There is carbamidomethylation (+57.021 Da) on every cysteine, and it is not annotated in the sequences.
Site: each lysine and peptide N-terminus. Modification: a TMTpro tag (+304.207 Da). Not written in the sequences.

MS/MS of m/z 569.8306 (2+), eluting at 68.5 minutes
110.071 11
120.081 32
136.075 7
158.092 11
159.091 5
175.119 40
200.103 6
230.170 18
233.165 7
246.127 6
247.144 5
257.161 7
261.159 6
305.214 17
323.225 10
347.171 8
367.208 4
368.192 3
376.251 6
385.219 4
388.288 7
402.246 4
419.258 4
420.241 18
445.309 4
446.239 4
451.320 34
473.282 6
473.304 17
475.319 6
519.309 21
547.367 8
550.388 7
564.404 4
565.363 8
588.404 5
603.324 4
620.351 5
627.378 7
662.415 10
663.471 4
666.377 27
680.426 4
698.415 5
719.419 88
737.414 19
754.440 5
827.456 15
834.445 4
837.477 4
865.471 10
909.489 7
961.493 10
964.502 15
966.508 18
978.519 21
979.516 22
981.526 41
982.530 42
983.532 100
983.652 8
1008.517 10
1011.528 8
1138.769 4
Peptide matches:
1. DVFAQVR (confidence 99%)
Modifications: only the fixed ones | Elemental formula: C45[13C]7H84N12[15N]2O14 | Precursor error: -0.0 ppm | Intensity explained: 37% | Backbone bonds with an ion: 6 of 6 | Protein: RNA polymerase-associated protein CTR9 homolog (Ctr9, Q62018) | Location: 668-674 | Taxon: Mus musculus
Fragment matches:
110.071 11 ?
120.081 32 imm. F
136.075 7 ?
158.092 11 y1-17
159.091 5 ?
175.119 40 y1
200.103 6 ?
230.170 18 ?
233.165 7 ?
246.127 6 ?
247.144 5 ?
257.161 7 y2-17
261.159 6 ?
305.214 17 intact tag
323.225 10 ?
347.171 8 internal FAQ
367.208 4 ?
368.192 3 ?
376.251 6 ?
385.219 4 y3-17
388.288 7 ?
402.246 4 y3
419.258 4 ?
420.241 18 b1
445.309 4 ?
446.239 4 internal VFAQ
451.320 34 ?
473.282 6 y4
473.304 17 ?
475.319 6 ?
519.309 21 b2
547.367 8 ?
550.388 7 ?
564.404 4 ?
565.363 8 ?
588.404 5 ?
603.324 4 y5-17
620.351 5 y5
627.378 7 ?
662.415 10 ?
663.471 4 ?
666.377 27 b3
680.426 4 ?
698.415 5 ?
719.419 88 y6
737.414 19 b4
754.440 5 ?
827.456 15 ?
834.445 4 ?
837.477 4 a5
865.471 10 b5
909.489 7 ?
961.493 10 ?
964.502 15 ?
966.508 18 ?
978.519 21 ?
979.516 22 ?
981.526 41 ?
982.530 42 ?
983.532 100 ?
983.652 8 ?
1008.517 10 ?
1011.528 8 ?
1138.769 4 ?

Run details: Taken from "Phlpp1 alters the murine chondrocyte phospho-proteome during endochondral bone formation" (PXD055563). Sample organism: Mus musculus. Conditions of this sample: material: chondrocytes; extract: total protein (unenriched); fraction: 05. Protein digestion was performed with trypsin. MS used: Orbitrap Fusion Lumos.